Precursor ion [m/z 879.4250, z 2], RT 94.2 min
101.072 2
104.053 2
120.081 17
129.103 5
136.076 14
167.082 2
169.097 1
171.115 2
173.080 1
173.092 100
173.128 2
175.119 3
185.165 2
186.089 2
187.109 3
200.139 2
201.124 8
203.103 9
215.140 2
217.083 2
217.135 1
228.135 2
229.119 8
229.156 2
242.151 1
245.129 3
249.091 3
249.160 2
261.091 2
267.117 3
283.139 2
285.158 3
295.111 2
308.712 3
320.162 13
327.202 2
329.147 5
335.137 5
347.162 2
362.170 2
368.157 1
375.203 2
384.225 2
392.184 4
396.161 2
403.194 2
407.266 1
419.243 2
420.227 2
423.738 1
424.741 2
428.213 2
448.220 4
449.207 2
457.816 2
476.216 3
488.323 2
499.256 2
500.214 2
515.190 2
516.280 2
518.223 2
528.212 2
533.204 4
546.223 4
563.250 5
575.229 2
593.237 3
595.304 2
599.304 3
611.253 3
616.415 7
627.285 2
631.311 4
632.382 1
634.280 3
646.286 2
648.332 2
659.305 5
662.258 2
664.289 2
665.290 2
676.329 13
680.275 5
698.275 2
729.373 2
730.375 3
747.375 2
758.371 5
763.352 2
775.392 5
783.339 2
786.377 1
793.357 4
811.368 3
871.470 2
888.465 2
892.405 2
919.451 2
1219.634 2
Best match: DLYGNIVLSGGTTM(+15.99)FPG
Est. probability: 99%
Mods: oxidation on M14 | Chemical formula: C78H120N18O26S | Calculated monoisotopic mass: 1756.8342 Da | Precursor error: +0.7 ppm | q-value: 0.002 | Residues whose order the peaks leave open: D1-L2, L8-S9, G10-M14, P16-G17
Labelled peaks: 104.053 Imm-M; 120.081 Imm-F; 136.076 Imm-Y; 173.092 y2; 200.139 int(NI-CO); 201.124 a2; 203.103 int(TT); 217.135 int(FP-CO); 228.135 int(NI); 229.119 b2; 245.129 int(FP); 249.091 int(TM(+15.99)); 267.117 int(M(+15.99)F-CO); 285.158 int(GNI); 295.111 int(M(+15.99)F); 320.162 y3; 327.202 int(NIV); 335.137 int(YGN); 384.225 int(GNIV); 392.184 b3; 396.161 int(TM(+15.99)F); 448.220 int(LYGN); 449.207 b4; 546.223 b5-NH3; 563.250 b5; 659.305 b6-NH3; 676.329 b6; 758.371 b7-NH3; 775.392 b7; 783.339 y8; 871.470 b8-NH3; 919.451 y10-CH4SO

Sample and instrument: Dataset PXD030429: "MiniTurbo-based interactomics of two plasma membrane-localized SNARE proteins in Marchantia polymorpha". Material from Marchantia polymorpha was analysed. The proteins underwent trypsin digestion. Which instrument and fragmentation? Q Exactive and HCD.